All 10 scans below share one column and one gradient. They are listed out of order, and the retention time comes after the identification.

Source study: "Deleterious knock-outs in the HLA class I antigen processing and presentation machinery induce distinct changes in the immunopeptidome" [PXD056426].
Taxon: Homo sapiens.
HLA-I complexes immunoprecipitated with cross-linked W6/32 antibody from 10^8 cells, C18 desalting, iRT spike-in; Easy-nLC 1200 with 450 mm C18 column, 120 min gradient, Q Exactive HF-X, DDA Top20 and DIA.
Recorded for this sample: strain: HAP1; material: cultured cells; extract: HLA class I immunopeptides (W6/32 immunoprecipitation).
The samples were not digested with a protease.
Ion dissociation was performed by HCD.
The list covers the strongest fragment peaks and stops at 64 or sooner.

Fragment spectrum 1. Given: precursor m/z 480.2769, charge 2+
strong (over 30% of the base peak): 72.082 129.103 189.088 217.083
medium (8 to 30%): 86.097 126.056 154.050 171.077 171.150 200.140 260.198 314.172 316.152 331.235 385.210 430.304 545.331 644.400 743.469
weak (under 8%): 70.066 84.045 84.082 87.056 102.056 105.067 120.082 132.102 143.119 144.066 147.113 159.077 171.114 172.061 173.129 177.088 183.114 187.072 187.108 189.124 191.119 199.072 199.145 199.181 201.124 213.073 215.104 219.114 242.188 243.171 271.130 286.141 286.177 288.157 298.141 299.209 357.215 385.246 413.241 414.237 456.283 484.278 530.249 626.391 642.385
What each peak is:
mz,ion
132.102,y1
260.198,y2
331.235,y3
430.304,y4
545.331,y5
644.400,y6
743.469,y7
217.083,b2
316.152,b3
530.249,b5
242.188,y2-H2O
243.171,y2-NH3
626.391,y6-H2O
199.072,b2-H2O
298.141,b3-H2O
189.088,a2
288.157,a3
143.119,internal VA-CO
171.114,internal VA
171.150,internal VV-CO
187.108,internal VD-CO
199.145,internal VV
200.140,internal AK
215.104,internal VD
286.141,internal DVA
299.209,internal VAK
314.172,internal VVD
385.210,internal VDVA
413.241,internal VVDV
414.237,internal DVAK
72.082,immonium V
84.045,immonium E-H2O
84.082,immonium K-NH3
86.097,immonium L/I
102.056,immonium E
Suggested sequence: SEVVDVAKL (0.99)
Elution time: 70.3 minutes

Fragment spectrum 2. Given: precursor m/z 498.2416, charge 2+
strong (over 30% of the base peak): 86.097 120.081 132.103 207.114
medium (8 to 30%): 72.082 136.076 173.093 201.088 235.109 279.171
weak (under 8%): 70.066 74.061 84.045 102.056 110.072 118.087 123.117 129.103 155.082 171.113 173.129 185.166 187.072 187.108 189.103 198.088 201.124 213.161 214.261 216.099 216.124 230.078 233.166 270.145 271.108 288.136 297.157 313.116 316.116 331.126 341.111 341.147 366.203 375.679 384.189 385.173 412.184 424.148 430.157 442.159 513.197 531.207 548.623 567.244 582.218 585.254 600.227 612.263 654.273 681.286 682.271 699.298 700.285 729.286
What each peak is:
mz,ion
132.103,y1
279.171,y2
366.203,y3
201.088,b2
316.116,b3
430.157,b4
531.207,b5
513.197,b5-H2O
612.263,b6-H2O
699.298,b7-H2O
700.285,b7-NH3
173.093,a2
173.129,internal TV-CO
187.108,internal VS
198.088,internal NT-H2O
201.124,internal TV
207.114,internal SF-CO
216.099,internal NT
230.078,internal DN
235.109,internal SF
313.116,internal DNT-H2O
331.126,internal DNT
72.082,immonium V
74.061,immonium T
84.045,immonium E-H2O
86.097,immonium L/I
102.056,immonium E
120.081,immonium F
Suggested sequence: AEDNTVSFL (0.99)
Elution time: 89.0 minutes

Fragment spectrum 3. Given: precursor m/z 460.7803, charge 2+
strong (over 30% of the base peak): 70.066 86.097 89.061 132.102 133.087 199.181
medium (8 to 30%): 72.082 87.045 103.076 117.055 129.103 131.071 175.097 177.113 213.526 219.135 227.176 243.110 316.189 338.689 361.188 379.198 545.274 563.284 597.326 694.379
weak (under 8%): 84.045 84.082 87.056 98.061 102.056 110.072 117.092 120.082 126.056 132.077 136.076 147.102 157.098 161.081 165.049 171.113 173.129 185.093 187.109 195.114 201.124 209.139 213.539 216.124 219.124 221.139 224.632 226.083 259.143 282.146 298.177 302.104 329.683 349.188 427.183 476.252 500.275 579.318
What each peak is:
mz,ion
132.102,y1
219.135,y2
316.189,y3
500.275,y5
597.326,y6
694.379,y7
227.176,b2
201.124,y2-H2O
298.177,y3-H2O
579.318,y6-H2O
199.181,a2
282.146,internal PPS
379.198,internal PPPS
476.252,internal PPPSP
563.284,internal PPPSPS
70.066,immonium P
86.097,immonium L/I
Suggested sequence: LLPPPSPSL (0.98)
Elution time: 90.2 minutes

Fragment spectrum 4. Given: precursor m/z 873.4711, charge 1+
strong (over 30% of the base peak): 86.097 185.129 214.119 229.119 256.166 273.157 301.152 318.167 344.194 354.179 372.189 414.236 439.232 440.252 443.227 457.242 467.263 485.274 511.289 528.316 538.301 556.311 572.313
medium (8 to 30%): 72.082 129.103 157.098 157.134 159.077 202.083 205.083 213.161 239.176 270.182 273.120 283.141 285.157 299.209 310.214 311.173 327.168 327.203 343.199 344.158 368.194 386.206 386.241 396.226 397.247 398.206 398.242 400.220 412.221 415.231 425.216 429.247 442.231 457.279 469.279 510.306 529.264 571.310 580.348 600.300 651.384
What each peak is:
mz,ion
205.083,y2
318.167,y3
185.129,b2
256.166,b3
343.199,b4
400.220,b5
457.242,b6
556.311,b7
600.300,y7-H2O
439.232,b6-H2O
538.301,b7-H2O
651.384,b8-H2O
157.134,a2
429.247,a6
528.316,a7
202.083,internal SGG
214.119,internal GGV
270.182,internal GVL
273.120,internal ASGG
301.152,internal SGGV
327.203,internal GGVL
72.082,immonium V
86.097,immonium L/I
Suggested sequence: ALASGGVLDA (0.99)
Elution time: 70.5 minutes

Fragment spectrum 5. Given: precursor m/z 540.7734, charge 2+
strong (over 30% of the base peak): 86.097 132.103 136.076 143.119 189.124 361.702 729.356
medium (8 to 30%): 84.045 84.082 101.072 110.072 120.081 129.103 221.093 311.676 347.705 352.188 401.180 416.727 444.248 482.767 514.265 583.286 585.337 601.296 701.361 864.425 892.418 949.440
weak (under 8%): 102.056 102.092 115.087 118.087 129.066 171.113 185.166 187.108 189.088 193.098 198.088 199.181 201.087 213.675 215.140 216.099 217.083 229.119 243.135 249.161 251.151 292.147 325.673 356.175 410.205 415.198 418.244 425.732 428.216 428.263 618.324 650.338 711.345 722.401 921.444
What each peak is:
mz,ion
132.103,y1
189.124,y2
352.188,y3
401.180,b3
514.265,b4
601.296,b5
729.356,b6
892.418,b7
949.440,b8
171.113,y2-H2O
583.286,b5-H2O
292.147,b5-H2O^2
711.345,b6-H2O
356.175,b6-H2O^2
701.361,a6
864.425,a7
921.444,a8
193.098,internal YG-CO
198.088,internal SQ-H2O
216.099,internal SQ
221.093,internal YG
229.119,internal DI
84.045,immonium E-H2O
86.097,immonium L/I
101.072,immonium Q
102.056,immonium E
136.076,immonium Y
Suggested sequence: REDISQYGI (0.99)
Elution time: 61.0 minutes

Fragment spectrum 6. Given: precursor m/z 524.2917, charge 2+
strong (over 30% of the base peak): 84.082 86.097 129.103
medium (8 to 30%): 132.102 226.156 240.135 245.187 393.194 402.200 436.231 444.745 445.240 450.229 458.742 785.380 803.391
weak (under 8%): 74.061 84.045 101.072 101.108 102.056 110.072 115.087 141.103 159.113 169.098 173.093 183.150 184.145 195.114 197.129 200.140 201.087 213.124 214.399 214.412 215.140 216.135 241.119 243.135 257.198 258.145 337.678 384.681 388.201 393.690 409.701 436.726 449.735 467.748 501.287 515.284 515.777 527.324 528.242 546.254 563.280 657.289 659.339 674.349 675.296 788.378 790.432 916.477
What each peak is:
mz,ion
132.102,y1
245.187,y2
790.432,y7
258.145,b2
546.254,b5
674.349,b6
337.678,b6^2
803.391,b7
402.200,b7^2
916.477,b8
458.742,b8^2
240.135,b2-H2O
241.119,b2-NH3
528.242,b5-H2O
785.380,b7-H2O
393.194,b7-H2O^2
393.690,b7-NH3^2
449.735,b8-H2O^2
450.229,b8-NH3^2
101.108,a1
515.284,prec-H2O^2
515.777,prec-NH3^2
84.045,immonium E-H2O
84.082,immonium K-NH3
86.097,immonium L/I
102.056,immonium E
Suggested sequence: KENSSKEIL (0.99)
Elution time: 26.1 minutes

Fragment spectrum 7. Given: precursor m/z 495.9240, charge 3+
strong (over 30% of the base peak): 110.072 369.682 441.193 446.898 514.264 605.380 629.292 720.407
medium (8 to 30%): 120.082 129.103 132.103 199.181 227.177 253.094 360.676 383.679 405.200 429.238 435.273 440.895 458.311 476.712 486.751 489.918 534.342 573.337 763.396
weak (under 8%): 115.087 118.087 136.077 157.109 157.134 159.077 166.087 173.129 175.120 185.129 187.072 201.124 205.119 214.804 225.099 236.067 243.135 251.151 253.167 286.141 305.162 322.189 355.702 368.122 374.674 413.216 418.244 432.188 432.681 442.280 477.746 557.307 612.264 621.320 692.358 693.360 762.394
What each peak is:
mz,ion
166.087,y1
322.189,y2
435.273,y3
534.342,y4
605.380,y5
720.407,y6
429.238,y7^2
486.751,y8^2
514.264,b4
629.292,b5
383.679,b6^2
441.193,b7^2
476.712,b8^2
305.162,y2-NH3
418.244,y3-NH3
477.746,y8-H2O^2
612.264,b5-NH3
374.674,b6-H2O^2
432.188,b7-H2O^2
432.681,b7-NH3^2
489.918,prec-H2O^3
159.077,internal DA-CO
187.072,internal DA
225.099,internal DH-CO
243.135,internal EI
253.094,internal DH
286.141,internal DAV
368.122,internal DDH
110.072,immonium H
120.082,immonium F
Suggested sequence: REIDDHDAVLRF (0.99)
Elution time: 62.0 minutes

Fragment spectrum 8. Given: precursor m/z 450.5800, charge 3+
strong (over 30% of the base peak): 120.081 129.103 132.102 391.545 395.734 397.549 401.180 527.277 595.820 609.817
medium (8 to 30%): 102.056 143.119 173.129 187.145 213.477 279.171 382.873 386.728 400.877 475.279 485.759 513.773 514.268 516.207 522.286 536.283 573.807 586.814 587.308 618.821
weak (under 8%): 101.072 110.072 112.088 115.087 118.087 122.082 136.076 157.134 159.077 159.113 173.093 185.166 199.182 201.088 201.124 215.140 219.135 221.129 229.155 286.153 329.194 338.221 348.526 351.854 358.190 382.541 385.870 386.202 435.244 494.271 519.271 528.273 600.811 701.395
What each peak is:
mz,ion
132.102,y1
279.171,y2
475.279,y8^2
286.153,b2
401.180,b3
516.207,b4
485.759,b8^2
536.283,b9^2
609.817,b10^2
527.277,b9-H2O^2
600.811,b10-H2O^2
159.077,internal GT
102.056,immonium E
112.088,immonium R-NH3
120.081,immonium F
Suggested sequence: REDDRKLGTFL (0.99)
Elution time: 56.7 minutes

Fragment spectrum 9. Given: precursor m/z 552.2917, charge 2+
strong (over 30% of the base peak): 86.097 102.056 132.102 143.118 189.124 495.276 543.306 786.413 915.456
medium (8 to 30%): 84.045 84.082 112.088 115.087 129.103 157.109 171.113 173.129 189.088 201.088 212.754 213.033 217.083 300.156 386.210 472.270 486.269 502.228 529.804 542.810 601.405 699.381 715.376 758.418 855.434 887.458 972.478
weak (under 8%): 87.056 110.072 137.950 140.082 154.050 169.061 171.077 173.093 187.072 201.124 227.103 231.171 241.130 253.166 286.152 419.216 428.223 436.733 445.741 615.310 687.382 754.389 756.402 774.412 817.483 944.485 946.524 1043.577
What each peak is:
mz,ion
132.102,y1
189.124,y2
774.412,y8
217.083,b2
486.269,b4
715.376,b7
786.413,b8
915.456,b9
972.478,b10
171.113,y2-H2O
300.156,y3-H2O
756.402,y8-H2O
189.088,a2
687.382,a7
758.418,a8
887.458,a9
944.485,a10
169.061,internal EG-H2O
173.093,internal AE-CO
187.072,internal EG
201.088,internal AE
84.045,immonium E-H2O
86.097,immonium L/I
102.056,immonium E
112.088,immonium R-NH3
Suggested sequence: SELRTGAAEGL (0.99)
Elution time: 49.1 minutes

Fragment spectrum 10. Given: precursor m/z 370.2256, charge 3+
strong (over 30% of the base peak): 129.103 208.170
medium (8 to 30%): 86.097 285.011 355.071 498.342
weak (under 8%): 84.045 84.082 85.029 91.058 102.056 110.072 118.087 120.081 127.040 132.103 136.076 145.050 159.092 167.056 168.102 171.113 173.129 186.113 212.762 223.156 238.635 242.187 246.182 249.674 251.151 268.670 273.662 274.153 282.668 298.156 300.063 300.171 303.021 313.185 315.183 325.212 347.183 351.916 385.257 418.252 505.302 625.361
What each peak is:
mz,ion
118.087,y1
246.182,y2
251.151,b2
282.668,b5^2
347.183,b3-H2O
238.635,b4-NH3^2
273.662,b5-H2O^2
274.153,b5-NH3^2
223.156,a2
84.082,immonium K-NH3
86.097,immonium L/I
110.072,immonium H
159.092,immonium W
Suggested sequence: HLNKALWKV (0.90)
Elution time: 47.5 minutes